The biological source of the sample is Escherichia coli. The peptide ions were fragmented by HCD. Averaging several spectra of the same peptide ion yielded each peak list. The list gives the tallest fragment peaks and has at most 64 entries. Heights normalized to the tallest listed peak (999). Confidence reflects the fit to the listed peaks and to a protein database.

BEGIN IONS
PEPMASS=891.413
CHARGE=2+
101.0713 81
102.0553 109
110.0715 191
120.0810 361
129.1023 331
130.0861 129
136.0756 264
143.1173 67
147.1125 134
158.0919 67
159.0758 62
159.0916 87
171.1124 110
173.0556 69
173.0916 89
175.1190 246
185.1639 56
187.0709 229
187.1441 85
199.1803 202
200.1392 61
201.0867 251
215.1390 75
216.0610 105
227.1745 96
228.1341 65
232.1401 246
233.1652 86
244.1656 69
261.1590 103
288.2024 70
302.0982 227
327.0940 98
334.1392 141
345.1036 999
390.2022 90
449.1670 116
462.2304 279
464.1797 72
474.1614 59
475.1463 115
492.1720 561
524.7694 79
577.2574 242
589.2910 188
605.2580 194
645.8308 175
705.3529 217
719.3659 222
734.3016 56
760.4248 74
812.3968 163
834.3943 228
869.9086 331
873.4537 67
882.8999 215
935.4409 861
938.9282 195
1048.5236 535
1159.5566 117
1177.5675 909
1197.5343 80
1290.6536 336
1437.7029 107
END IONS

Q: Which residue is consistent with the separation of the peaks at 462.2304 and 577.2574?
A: It works out to 115.0270, which fits aspartate (D) (residue mass 115.0269).

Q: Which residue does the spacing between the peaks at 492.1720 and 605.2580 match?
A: Observed 113.0860, residue mass 113.0841, matched to leucine or isoleucine (L/I).

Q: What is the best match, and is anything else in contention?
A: NGE[+43.9898]FIEITEKDTEGR
Match confidence: very strong

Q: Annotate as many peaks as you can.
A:
| m/z | ion |
|---|---|
| 102.0553 | immonium E |
| 120.0810 | immonium F |
| 158.0919 | y1-17 |
| 159.0758 | int. EG-28 |
| 175.1190 | y1 |
| 187.0709 | int. EG |
| 187.1441 | int. IT-28 |
| 215.1390 | int. IT |
| 232.1401 | y2 |
| 233.1652 | int. FI-28 |
| 261.1590 | int. FI |
| 327.0940 | b3-18 |
| 345.1036 | b3 |
| 390.2022 | int. FIE |
| 462.2304 | y4 |
| 464.1797 | a4 |
| 474.1614 | b4-18 |
| 475.1463 | b4-17 |
| 492.1720 | b4 |
| 524.7694 | y9^2+ |
| 577.2574 | y5 |
| 589.2910 | y10^2+ |
| 605.2580 | b5 |
| 645.8308 | y11^2+ |
| 705.3529 | y6 |
| 719.3659 | y12^2+ |
| 734.3016 | b6 |
| 834.3943 | y7 |
| 882.8999 | precursor-17^2+ |
| 935.4409 | y8 |
| 1048.5236 | y9 |
| 1159.5566 | y10-18 |
| 1177.5675 | y10 |
| 1290.6536 | y11 |

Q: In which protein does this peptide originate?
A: Alkyl hydroperoxide reductase C (ahpC, P0AE08), residues 18 to 32.

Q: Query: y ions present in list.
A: y1, y2, y4, y5, y6, y7, y8, y9, y10, y11 and y12.